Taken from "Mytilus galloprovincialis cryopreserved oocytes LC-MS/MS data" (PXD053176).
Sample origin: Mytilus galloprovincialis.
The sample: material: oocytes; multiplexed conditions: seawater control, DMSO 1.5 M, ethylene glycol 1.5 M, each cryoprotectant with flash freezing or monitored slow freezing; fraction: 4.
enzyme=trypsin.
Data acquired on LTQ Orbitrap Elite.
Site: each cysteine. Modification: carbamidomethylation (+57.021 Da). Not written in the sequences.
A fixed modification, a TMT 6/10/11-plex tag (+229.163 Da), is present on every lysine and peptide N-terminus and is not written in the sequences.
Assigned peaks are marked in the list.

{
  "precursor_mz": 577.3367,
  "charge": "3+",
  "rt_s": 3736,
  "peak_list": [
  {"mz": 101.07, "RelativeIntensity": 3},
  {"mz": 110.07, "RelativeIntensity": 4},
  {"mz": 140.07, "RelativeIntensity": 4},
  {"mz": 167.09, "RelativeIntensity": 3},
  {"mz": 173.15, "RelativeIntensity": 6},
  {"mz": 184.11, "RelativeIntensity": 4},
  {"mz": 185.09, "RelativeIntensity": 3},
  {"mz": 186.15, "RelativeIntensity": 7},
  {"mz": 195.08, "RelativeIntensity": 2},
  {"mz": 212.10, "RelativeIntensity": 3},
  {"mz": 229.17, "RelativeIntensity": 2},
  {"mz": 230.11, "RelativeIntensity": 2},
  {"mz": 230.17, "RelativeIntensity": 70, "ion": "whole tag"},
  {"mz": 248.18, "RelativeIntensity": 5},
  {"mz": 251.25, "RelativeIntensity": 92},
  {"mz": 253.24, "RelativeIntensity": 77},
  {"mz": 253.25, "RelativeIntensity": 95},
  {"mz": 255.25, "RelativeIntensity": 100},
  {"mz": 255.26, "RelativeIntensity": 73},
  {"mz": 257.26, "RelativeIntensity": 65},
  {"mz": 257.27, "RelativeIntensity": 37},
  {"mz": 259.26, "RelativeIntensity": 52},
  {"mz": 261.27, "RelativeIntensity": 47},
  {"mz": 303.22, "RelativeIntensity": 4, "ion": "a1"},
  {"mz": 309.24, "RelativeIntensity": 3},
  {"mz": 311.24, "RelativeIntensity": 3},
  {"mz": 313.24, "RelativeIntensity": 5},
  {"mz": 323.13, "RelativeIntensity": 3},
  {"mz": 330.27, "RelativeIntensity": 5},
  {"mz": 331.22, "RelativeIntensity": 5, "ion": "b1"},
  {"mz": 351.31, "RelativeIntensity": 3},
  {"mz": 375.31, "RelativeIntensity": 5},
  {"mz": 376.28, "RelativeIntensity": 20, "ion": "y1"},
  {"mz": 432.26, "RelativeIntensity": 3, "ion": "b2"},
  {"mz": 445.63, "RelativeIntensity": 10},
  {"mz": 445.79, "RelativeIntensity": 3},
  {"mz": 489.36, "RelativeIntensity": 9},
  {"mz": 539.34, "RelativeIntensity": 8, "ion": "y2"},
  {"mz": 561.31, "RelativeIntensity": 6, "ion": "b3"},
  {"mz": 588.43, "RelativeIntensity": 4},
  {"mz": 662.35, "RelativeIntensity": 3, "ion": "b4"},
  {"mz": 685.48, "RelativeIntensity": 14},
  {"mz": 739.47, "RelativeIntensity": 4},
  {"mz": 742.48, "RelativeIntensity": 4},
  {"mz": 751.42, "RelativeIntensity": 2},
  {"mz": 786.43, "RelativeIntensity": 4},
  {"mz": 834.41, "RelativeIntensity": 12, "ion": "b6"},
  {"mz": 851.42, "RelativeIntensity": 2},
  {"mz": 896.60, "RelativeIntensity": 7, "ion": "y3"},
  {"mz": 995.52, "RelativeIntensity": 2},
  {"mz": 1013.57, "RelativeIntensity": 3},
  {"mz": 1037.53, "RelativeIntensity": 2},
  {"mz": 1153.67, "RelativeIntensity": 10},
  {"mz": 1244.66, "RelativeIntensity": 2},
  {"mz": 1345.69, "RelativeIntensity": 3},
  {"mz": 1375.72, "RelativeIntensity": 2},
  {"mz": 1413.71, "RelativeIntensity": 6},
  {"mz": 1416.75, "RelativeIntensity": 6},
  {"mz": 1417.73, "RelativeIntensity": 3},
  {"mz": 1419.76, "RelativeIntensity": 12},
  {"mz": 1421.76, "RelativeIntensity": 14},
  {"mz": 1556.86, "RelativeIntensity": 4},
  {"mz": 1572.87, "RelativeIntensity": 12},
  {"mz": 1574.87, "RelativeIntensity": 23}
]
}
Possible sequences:
- TTETGDKYK [90%]
Theoretical neutral mass: 1728.9867 Da
Precursor error: +0.9 ppm
Bond coverage: 7 of 8
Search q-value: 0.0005
Protein's organism: Mytilus galloprovincialis
Observed mass: 1728.988 Da
Order taken from the database: G5-D6